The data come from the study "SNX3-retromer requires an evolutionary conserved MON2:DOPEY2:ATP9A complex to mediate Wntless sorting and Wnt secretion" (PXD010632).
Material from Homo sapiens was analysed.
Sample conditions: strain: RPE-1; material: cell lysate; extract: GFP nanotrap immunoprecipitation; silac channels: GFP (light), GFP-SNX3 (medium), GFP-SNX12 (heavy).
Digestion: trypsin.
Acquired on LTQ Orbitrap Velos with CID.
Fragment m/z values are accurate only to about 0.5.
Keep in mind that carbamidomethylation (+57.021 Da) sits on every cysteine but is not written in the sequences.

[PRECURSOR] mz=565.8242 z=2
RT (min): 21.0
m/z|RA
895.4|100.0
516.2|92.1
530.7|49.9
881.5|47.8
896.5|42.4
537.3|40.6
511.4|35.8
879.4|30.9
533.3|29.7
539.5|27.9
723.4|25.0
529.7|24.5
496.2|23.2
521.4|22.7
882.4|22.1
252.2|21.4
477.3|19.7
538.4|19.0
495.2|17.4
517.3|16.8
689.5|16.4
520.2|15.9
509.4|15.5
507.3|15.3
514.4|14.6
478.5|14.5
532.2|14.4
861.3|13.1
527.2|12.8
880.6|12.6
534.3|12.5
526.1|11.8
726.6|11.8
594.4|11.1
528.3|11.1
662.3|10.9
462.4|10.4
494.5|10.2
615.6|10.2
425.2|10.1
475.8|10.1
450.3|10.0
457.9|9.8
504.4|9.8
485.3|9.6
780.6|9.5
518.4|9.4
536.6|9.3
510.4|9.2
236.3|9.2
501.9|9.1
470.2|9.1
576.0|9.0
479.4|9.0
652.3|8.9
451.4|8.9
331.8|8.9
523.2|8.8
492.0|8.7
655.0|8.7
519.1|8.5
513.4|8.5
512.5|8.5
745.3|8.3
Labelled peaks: b2 236.3, y2 252.2, y10++ 516.2, y5 537.3, y5 13C 538.4, b6 594.4, y6 652.3, y7 723.4, b9 879.4, b9 13C 880.6, y9 895.4, y9 13C 896.5
Likeliest peptide: VK[Label:13C(6)15N(2)]GDADVSVPK[Label:13C(6)15N(2)], secure
Modified residues: a heavy SILAC label on K2 and a heavy SILAC label on K11
Error: +2.2 ppm
Share of listed intensity explained: 35%
Protein's organism: Homo sapiens
Stretches of unproven order: G3-D4, V7-V9, P10-K11